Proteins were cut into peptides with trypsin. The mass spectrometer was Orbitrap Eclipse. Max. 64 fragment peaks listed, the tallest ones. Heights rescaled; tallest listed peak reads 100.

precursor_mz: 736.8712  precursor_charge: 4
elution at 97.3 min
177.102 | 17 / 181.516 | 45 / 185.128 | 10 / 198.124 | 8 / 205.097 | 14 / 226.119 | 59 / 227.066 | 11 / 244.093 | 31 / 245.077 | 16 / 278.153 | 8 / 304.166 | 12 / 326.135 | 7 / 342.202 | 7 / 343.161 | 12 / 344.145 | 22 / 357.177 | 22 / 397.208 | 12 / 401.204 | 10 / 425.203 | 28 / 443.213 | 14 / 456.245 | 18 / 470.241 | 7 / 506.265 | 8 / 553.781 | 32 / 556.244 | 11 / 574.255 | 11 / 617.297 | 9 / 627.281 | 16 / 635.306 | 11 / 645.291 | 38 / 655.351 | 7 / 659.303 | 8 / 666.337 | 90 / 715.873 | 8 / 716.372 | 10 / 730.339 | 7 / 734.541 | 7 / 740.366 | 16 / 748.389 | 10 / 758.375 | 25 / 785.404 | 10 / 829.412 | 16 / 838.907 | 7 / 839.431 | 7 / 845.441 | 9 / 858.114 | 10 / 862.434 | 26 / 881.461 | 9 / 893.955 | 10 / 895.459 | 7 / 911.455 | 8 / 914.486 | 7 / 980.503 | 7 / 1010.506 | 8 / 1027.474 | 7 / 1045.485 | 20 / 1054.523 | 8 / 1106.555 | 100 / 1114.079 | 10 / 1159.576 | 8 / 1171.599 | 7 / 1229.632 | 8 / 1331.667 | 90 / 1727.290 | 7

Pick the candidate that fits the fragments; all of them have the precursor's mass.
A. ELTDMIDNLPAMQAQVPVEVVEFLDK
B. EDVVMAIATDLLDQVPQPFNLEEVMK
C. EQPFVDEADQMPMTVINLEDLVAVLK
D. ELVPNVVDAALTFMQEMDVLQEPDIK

Option B.

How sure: 99%
Labelled peaks: int. AI 185.13 | int. PQ-CO 198.12 | int. PQ 226.12 | b(2)-H2O 227.07 | int. DQ 244.09 | b(2) 245.08 | y(2) 278.15 | b(3)-H2O 326.14 | int. DLL 342.20 | int. DQV 343.16 | b(3) 344.15 | int. LDQ 357.18 | int. IATD 401.20 | b(4)-H2O 425.20 | b(4) 443.21 | int. LDQV 456.25 | int. PQPF 470.24 | y(4) 506.27 | y(9)^2+ 553.78 | b(5)-H2O 556.24 | b(5) 574.26 | y(5)-H2O 617.30 | b(6)-H2O 627.28 | y(5) 635.31 | b(6) 645.29 | y(11)^2+ 666.34 | y(12)^2+ 715.87 | y(12)^2+ iso1 716.37 | int. PFNLEE 730.34 | b(7)-H2O 740.37 | y(6) 748.39 | b(7) 758.38 | b(8) 829.41 | y(7) 862.43 | y(15)^2+ 893.96 | b(10)-H2O 1027.47 | b(10) 1045.49 | y(9) 1106.56 | y(11) 1331.67